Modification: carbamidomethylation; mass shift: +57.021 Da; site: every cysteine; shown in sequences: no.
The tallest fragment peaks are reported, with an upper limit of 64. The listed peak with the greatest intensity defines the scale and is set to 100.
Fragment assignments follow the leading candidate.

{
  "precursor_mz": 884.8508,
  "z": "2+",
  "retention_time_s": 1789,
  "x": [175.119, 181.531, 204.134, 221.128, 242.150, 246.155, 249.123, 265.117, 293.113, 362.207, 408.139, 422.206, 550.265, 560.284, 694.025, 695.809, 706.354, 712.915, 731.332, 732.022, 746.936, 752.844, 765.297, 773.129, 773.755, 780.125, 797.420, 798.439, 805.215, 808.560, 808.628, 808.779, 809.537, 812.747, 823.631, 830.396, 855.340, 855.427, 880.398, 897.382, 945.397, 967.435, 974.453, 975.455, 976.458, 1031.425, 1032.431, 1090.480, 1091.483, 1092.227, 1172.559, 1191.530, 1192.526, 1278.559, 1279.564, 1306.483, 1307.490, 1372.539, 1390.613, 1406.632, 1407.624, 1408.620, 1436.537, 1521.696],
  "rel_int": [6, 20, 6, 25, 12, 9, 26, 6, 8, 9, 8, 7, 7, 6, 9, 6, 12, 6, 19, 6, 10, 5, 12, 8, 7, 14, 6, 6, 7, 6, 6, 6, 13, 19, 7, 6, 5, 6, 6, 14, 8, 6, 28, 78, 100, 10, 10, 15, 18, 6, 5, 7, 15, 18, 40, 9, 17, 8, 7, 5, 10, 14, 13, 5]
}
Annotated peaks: y2 = 204.134, y4 = 422.206, y5 = 550.265, y9 = 1031.425, y11 = 1306.483, y8-CH4SO = 880.398, y9-CH4SO = 967.435, y9 M+1 = 1032.431
Possible peptides:
1. GLYEDCSSCFQAM[Oxidation]GK: 0.90
Calculated mass: 1767.6902 Da; Share of listed intensity explained: 7%; Backbone bonds with an ion: 5 of 14; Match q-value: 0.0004; Species: Homo sapiens; Residues the ladder does not order: G1-E4, D5-C6, S7-F10, A12-M13, G14-K15

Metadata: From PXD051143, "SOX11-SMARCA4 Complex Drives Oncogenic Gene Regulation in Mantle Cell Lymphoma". Origin (species): Homo sapiens. Cleavage enzyme: trypsin. Mass spectrometer Orbitrap Fusion Lumos, fragmentation HCD.